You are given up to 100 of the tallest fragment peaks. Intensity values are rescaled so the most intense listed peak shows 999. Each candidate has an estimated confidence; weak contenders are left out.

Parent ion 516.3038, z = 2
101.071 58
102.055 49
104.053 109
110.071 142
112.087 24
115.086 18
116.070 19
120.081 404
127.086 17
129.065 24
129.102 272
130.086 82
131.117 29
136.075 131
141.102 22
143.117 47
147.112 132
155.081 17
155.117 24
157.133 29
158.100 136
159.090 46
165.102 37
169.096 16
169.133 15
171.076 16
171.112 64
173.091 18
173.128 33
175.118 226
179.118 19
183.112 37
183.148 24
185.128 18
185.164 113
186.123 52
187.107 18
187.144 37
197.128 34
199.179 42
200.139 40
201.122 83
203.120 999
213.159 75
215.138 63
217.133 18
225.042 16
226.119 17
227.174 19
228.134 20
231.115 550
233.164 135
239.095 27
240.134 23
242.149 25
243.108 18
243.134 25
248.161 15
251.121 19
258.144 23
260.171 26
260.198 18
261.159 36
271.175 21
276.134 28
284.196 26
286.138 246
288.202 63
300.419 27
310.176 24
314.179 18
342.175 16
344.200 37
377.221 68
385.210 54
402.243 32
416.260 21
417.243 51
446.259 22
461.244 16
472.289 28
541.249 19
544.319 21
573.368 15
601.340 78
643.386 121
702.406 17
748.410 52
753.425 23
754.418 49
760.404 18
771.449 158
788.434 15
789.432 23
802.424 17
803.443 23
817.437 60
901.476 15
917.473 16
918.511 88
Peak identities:
101.071 → Imm-Q
112.087 → Imm-R-NH3
120.081 → Imm-F
175.118 → y1
233.164 → a2
261.159 → b2
271.175 → y2-NH3
288.202 → y2
402.243 → y3
643.386 → y5
754.418 → y6-NH3
771.449 → y6
918.511 → y7
Candidates:
#1 IFQQLNIR: 98%
Modifications: none; Calculated monoisotopic mass: 1030.5924 Da; Mass error: +0.7 ppm; Matched intensity: 22%; Cleavages seen: 6 of 7; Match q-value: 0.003; Stretches of unproven order: Q4-L5

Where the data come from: Protein cleavage by trypsin. Spectra were acquired on Q Exactive HF.